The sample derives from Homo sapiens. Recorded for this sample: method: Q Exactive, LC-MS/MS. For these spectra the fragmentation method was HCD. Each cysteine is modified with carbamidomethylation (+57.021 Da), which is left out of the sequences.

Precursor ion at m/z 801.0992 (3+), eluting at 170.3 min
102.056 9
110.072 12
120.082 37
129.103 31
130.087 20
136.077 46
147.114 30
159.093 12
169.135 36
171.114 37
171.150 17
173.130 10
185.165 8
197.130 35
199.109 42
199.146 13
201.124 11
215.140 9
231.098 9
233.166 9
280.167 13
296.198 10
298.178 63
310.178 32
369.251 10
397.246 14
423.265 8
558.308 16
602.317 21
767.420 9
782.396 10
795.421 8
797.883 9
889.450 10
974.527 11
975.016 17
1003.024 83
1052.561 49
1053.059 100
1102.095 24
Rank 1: TPVVGGLTYREGLYITEEIYK, probability 90%
Precursor mass error: +7.5 ppm; Cleavages seen: 10 of 20; Taxon: Homo sapiens; Observed mass: 2400.276 Da
Peak identities: [(147.114, "y1"), (310.178, "y2"), (423.265, "y3"), (782.396, "y6"), (889.450, "y14(2+)"), (974.527, "y16(2+)"), (1003.024, "y17(2+)"), (1052.561, "y18(2+)"), (1102.095, "y19(2+)"), (767.420, "y20(3+)"), (199.109, "b2"), (298.178, "b3"), (397.246, "b4"), (129.103, "y1-H2O"), (130.087, "y1-NH3"), (280.167, "b3-H2O"), (171.114, "a2"), (369.251, "a4"), (795.421, "prec-NH3(3+)"), (169.135, "int. PV-CO"), (171.150, "int. VV-CO"), (197.130, "int. PV"), (199.146, "int. VV"), (215.140, "int. LT"), (231.098, "int. TE"), (296.198, "int. PVV"), (102.056, "immonium E"), (136.077, "immonium Y"), (1053.059, "y18(2+)+i")]